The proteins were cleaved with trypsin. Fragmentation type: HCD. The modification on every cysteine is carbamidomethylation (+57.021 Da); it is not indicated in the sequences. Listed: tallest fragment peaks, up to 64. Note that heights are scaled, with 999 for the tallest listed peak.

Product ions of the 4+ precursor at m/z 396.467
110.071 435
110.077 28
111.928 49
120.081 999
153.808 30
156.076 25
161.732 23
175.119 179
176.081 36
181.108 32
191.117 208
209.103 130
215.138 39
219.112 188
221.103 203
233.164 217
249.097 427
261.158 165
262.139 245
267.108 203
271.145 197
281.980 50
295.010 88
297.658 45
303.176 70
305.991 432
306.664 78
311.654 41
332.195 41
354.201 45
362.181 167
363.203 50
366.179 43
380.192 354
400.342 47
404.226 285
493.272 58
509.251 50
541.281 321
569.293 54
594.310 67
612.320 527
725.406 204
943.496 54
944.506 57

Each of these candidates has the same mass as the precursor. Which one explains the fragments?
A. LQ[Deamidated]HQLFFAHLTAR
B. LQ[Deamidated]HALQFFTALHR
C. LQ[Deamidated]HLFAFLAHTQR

Option C. The b and y ion matches total 2 for A, 2 for B and 12 for C.

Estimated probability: 99%
Fragment matches:
| m/z | ion |
|---|---|
| 110.07 | immonium H |
| 120.08 | immonium F |
| 175.12 | y1 |
| 181.11 | int(AH-CO) |
| 191.12 | int(FA-CO) |
| 209.10 | int(AH) |
| 215.14 | a2 |
| 219.11 | int(FA) |
| 233.16 | int(LF-CO) |
| 261.16 | int(LF) |
| 262.14 | y4-H2O++ |
| 267.11 | int(Q[Deamidated]H) |
| 271.15 | y4++ |
| 297.66 | y5-H2O++ |
| 303.18 | y2 |
| 306.66 | y5++ |
| 332.20 | int(LFA) |
| 354.20 | y6-H2O++ |
| 362.18 | b3-H2O |
| 363.20 | y6++ |
| 366.18 | int(FAF) |
| 380.19 | b3 |
| 404.23 | y3 |
| 493.27 | b4 |
| 541.28 | y4 |
| 594.31 | y5-H2O |
| 612.32 | y5 |
| 725.41 | y6 |
| 943.50 | y8 |
| 944.51 | y8 isotope |